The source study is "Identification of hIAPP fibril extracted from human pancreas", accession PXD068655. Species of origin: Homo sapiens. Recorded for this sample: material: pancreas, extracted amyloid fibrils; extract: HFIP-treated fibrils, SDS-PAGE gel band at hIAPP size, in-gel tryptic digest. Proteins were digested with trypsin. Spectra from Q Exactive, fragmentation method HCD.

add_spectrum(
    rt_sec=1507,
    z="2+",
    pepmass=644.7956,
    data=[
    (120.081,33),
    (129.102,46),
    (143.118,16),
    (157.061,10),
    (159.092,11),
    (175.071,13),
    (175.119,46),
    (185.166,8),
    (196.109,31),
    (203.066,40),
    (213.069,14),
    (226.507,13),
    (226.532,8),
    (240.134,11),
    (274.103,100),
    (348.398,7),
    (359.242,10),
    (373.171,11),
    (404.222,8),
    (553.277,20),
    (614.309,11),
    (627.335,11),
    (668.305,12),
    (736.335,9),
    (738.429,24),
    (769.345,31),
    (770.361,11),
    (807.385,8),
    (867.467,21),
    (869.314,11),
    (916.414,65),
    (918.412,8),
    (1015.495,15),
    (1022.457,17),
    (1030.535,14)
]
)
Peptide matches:
1) SDAVFTDNYTR - 99%
Theoretical neutral mass: 1287.5731 Da | Matched intensity: 53% | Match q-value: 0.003 | Protein's organism: Homo sapiens | Observed mass: 1287.577 Da | Termini: one end was not made by the enzyme | Order not fixed by the main ion series: S1-D2, N8-T10
Fragment ions: 120.081 is F immonium, 175.071 is a2+, 175.119 is y1+, 203.066 is b2+, 274.103 is b3+, 373.171 is b4+, 553.277 is y4+, 668.305 is y5+, 769.345 is y6+, 916.414 is y7+, 1015.495 is y8+